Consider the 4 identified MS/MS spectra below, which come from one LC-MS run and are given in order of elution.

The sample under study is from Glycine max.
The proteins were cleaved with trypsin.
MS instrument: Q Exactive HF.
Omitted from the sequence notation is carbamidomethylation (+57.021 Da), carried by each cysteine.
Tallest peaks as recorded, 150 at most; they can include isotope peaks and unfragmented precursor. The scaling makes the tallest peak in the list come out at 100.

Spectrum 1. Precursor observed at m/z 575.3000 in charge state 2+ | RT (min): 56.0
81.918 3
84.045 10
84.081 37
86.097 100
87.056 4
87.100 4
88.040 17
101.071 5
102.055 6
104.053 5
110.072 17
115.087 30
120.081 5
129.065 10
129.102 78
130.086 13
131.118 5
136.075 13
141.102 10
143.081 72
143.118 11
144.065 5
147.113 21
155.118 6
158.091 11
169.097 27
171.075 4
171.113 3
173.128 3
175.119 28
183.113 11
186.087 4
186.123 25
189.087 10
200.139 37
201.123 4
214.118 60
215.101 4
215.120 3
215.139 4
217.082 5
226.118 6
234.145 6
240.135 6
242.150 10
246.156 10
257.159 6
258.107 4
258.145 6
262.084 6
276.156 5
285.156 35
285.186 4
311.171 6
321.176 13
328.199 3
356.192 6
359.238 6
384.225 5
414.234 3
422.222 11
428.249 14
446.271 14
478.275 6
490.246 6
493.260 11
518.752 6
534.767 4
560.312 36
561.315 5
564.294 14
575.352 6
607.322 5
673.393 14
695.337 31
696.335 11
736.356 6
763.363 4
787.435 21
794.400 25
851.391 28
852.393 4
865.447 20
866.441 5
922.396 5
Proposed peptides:
#1 AAAAAVMAATSSK	99%
Cleavages seen: 11 of 12
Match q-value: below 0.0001
Protein: ABC transporter domain-containing protein (LOC100809491, I1LL18)
Location: 25-37
Order taken from the database: none
Assignments: 129.102: y1-H2O; 143.081: b2; 214.118: b3; 84.081: K-NH3 immonium; 285.156: b4; 695.337: y7; 115.087: a2; 186.123: a3; 794.400: y8; 147.113: y1; 865.447: y9; 564.294: y6; 130.086: y1-NH3; 321.176: y3; 493.260: y5; 696.335: y7 13C; 422.222: y4; 242.150: internal-AAV; 234.145: y2; 257.159: a4; 356.192: b5; 104.053: M immonium; 328.199: a5; 215.120: b3 13C
Likely co-fragmented peptide: DTM(+15.99)NINSLAR, 2+, precursor 575.78. Ions: 175.119: y1; 217.082: b2; 246.156: y2; 359.238: y3; 446.271: y4; 560.312: y5; 673.393: y6; 787.435: y7

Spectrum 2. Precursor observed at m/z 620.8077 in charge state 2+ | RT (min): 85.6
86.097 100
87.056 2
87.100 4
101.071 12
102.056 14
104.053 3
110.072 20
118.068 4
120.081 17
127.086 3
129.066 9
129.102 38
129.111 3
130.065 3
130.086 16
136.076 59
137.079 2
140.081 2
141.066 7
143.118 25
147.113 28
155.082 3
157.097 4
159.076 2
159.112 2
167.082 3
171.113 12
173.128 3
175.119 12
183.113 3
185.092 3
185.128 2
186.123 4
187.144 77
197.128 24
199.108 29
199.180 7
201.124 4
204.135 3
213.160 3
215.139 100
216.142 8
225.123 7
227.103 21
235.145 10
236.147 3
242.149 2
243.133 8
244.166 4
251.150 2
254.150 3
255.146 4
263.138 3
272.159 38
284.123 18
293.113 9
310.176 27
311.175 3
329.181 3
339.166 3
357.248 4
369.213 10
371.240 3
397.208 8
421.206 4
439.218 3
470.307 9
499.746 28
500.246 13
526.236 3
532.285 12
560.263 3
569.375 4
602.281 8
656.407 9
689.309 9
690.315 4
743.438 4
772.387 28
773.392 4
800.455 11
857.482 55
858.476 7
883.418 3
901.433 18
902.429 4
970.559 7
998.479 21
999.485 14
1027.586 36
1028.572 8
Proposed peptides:
#1 ELPEGLYEYK	99%
Cleavages seen: 7 of 9
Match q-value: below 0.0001
Order taken from the database: E1-L2, G5-L6
Assignments: 215.139: a2; 86.097: L/I immonium; 136.076: Y immonium; 129.102: y1-H2O; 199.108: internal-PE-CO; 147.113: y1; 772.387: y6; 499.746: y8^2; 310.176: y2; 143.118: internal-GL-CO; 227.103: internal-PE; 998.479: y8; 901.433: y7; 284.123: internal-PEG; 130.086: y1-NH3; 102.056: a1; 999.485: y8 13C; 500.246: y8^2 13C; 171.113: internal-GL; 293.113: internal-YE; 689.309: internal-PEGLYE; 602.281: y4; 216.142: a2 13C; 243.133: b2; 397.208: internal-LPEG; 225.123: b2-H2O; 773.392: y6 13C; 690.315: internal-PEGLYE 13C; 421.206: y3-H2O; 902.429: y7 13C; 87.100: L/I immonium 13C; 439.218: y3; 883.418: y7-H2O; 137.079: Y immonium 13C

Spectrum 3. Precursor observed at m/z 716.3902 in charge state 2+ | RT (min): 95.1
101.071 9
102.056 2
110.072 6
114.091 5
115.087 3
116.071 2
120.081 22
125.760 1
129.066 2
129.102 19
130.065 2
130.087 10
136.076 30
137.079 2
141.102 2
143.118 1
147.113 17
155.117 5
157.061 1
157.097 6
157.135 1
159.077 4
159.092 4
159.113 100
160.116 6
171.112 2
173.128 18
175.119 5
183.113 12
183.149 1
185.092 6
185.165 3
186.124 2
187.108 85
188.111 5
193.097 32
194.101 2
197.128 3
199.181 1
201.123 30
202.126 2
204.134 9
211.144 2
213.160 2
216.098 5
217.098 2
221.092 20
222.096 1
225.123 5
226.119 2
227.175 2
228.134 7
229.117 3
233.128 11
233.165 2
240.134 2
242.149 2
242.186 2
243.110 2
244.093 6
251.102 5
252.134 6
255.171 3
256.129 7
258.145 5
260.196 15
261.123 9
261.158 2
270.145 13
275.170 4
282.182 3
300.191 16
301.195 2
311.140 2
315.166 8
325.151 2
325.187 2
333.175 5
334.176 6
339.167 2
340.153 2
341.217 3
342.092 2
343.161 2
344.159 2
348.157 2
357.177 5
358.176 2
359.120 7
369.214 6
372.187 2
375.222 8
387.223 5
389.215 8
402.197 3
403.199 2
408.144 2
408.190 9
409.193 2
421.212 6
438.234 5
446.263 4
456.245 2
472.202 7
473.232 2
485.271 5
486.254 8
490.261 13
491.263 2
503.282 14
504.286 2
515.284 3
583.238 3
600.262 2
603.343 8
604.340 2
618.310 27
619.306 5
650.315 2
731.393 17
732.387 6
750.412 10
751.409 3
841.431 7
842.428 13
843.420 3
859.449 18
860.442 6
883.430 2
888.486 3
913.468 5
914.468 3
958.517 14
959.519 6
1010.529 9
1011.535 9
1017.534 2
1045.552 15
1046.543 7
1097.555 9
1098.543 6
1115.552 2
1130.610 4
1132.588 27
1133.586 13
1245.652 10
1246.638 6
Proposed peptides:
#1 SVLSSVQIDQDLK	99%
Cleavages seen: 11 of 12
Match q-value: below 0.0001
Order taken from the database: S1-V2
Assignments: 159.113: a2; 187.108: b2; 201.123: internal-LS; 1132.588: y10; 618.310: y5; 129.102: y1-H2O; 173.128: internal-LS-CO; 859.449: y7; 147.113: y1; 731.393: y6; 300.191: b3; 260.196: y2; 1045.552: y9; 958.517: y8; 503.282: y4; 1133.586: y10 13C; 842.428: y7-NH3; 183.113: internal-LS-H2O; 130.087: y1-NH3; 101.071: Q immonium; 315.166: internal-SVQ; 486.254: y4-NH3; 375.222: y3; 228.134: internal-VQ; 359.120: internal-DQD; 472.202: internal-IDQD; 369.214: b4-H2O; 959.519: y8 13C; 244.093: internal-DQ; 160.116: a2 13C; 387.223: b4; 216.098: internal-DQ-CO; 357.177: internal-QID; 188.111: b2 13C; 485.271: y4-H2O; 402.197: internal-SSVQ; 282.182: b3-H2O; 185.165: internal-VL-CO; 341.217: internal-VQI; 229.117: internal-ID; 1115.552: y10-NH3; 202.126: internal-LS 13C; 301.195: b3 13C; 456.245: b5-H2O; 213.160: internal-VL; 242.186: y2-H2O; 242.149: internal-QI; 504.286: y4 13C

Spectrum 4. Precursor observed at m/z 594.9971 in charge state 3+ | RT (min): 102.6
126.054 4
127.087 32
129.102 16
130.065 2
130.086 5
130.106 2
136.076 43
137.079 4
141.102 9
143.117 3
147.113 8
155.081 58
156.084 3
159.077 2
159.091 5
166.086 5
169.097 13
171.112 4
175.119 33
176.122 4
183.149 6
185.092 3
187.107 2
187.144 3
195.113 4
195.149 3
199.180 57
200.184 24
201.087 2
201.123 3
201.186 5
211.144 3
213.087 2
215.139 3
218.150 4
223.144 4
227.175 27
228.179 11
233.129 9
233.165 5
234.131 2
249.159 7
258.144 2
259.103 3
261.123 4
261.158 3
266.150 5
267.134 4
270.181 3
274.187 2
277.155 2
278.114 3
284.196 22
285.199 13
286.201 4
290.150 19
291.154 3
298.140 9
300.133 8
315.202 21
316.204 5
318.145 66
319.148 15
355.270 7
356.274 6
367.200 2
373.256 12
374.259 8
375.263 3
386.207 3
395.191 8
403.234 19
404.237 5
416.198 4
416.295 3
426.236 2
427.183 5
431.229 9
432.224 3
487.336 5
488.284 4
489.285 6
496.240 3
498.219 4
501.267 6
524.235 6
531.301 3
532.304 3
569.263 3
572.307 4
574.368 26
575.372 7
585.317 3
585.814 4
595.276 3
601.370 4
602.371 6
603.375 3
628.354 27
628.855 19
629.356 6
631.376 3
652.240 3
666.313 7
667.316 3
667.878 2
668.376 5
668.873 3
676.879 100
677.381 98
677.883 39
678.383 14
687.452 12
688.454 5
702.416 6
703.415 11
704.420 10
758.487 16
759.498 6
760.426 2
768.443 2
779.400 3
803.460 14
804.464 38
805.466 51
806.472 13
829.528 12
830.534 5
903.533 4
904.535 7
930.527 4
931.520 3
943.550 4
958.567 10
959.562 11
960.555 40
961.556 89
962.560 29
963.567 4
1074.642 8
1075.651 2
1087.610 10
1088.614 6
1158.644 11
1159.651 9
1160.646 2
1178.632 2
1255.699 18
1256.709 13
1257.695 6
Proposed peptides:
#1 GPYLPPAEEAAISALKR	99%
Cleavages seen: 14 of 16
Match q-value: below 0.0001
Order taken from the database: G1-P2, L15-K16
Assignments: 676.879: y13^2; 677.381: y13^2 13C; 318.145: b3; 155.081: b2; 136.076: Y immonium; 677.883: y13^2 13C2; 175.119: y1; 127.087: a2; 628.354: y12^2; 574.368: y5; 403.234: a4; 290.150: a3; 628.855: y12^2 13C; 1255.699: y12; 758.487: y7; 319.148: b3 13C; 678.383: y13^2 13C3; 1256.709: y12 13C; 169.097: internal-PA; 829.528: y8; 687.452: y6; 959.562: y9 13C; 1158.644: y11; 1087.610: y10; 958.567: y9; 233.129: internal-PY-CO; 141.102: internal-PA-CO; 431.229: b4; 1159.651: y11 13C; 298.140: internal-PAE; 300.133: b3-H2O; 395.191: internal-PPAE; 249.159: internal-YL-CO; 575.372: y5 13C; 629.356: y12^2 13C2; 183.149: internal-LP-CO; 759.498: y7 13C; 524.235: internal-PPAEE; 1088.614: y10 13C; 489.285: y14^3; 688.454: y6 13C; 427.183: internal-PAEE; 830.534: y8 13C; 266.150: internal-PPA; 404.237: a4 13C; 487.336: y4; 137.079: Y immonium 13C; 176.122: y1 13C; 261.123: internal-PY; 498.219: internal-PAEEA; 195.113: internal-PP; 156.084: b2 13C; 595.276: internal-PPAEEA; 211.144: internal-LP; 201.123: internal-IS; 291.154: a3 13C; 416.295: y3; 159.077: internal-SA; 201.087: internal-AE; 277.155: internal-YL; 1160.646: y11 13C2; 667.878: y13-H2O^2; 234.131: internal-PY-CO 13C